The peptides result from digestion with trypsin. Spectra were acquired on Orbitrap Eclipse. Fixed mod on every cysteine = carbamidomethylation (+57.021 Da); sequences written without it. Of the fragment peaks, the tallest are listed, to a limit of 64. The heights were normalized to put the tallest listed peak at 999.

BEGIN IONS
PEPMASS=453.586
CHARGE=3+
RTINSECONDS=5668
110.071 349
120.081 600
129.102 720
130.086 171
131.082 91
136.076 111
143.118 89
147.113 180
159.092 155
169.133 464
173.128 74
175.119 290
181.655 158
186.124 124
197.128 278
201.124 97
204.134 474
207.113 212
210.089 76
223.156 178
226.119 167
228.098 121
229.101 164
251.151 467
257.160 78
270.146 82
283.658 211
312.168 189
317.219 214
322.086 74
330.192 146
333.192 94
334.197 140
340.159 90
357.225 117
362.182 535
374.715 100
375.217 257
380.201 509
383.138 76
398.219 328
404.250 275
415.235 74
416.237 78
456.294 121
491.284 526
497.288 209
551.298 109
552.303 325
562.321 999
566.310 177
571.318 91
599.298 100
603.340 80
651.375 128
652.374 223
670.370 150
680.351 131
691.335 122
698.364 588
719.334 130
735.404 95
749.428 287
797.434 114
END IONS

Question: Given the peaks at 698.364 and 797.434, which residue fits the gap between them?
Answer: Subtraction gives 99.070, which matches the residue mass of valine (V) (99.068).

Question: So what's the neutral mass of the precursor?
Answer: From (m/z − 1.00728) × 3 we get 1357.736 Da.

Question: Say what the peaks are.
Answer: 147.113 is y1, 204.134 is y2, 317.219 is y3, 404.250 is y4, 491.284 is y5, 562.321 is y6, 251.151 is b2, 398.219 is b3, 497.288 is b4, 698.364 is b7, 797.434 is b8, 129.102 is y1-18, 130.086 is y1-17, 186.124 is y2-18, 566.310 is b5-18, 283.658 is b5-18^2+, 312.168 is b6-18^2+, 680.351 is b7-18, 223.156 is a2, 670.370 is a7, 173.128 is int SL-28, 201.124 is int SL, 110.071 is imm(H), 120.081 is imm(F)

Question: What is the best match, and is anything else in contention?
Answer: HLFVSGGVASSLGK (confidence 99%)

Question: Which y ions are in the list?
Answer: y1, y2, y3, y4, y5 and y6.